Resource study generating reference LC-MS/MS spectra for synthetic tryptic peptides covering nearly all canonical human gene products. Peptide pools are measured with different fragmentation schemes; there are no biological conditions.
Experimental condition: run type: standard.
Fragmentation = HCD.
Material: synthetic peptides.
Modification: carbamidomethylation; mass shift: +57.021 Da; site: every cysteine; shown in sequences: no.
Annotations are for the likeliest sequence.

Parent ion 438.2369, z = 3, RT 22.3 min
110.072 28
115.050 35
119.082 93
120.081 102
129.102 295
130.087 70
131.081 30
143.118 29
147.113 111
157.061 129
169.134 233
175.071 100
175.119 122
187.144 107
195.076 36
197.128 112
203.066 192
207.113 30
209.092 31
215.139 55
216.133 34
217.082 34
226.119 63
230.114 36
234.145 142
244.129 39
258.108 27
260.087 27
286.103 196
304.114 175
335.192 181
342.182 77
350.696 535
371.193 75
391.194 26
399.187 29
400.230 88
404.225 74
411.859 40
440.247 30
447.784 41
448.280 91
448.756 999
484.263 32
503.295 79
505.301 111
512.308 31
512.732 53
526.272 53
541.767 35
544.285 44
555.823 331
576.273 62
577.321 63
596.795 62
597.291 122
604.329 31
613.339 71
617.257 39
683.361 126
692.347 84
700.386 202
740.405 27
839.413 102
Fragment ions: {"169.134": "PV-CO internal", "175.071": "a2", "175.119": "y1", "187.144": "TL-CO internal", "197.128": "PV internal", "203.066": "b2", "215.139": "TL internal", "217.082": "DT internal", "286.103": "b3-H2O", "304.114": "b3", "342.182": "y6-NH3++", "350.696": "y6++", "399.187": "b4-H2O", "400.230": "y7++", "440.247": "y8-NH3++", "448.756": "y8++", "505.301": "y9++", "526.272": "PSGQR internal", "555.823": "y10++", "604.329": "y11-H2O++", "613.339": "y11++", "683.361": "y6-NH3", "700.386": "y6"}
Interpretation: SDTLPVPSGQRR
Conf.: 0.99
Other possibilities: none close
Mods: none | Elemental formula: C54H93N19O19 | Calculated mass: 1311.6895 Da | Cleavages seen: 7 of 11 | Residues the ladder does not order: P7-R11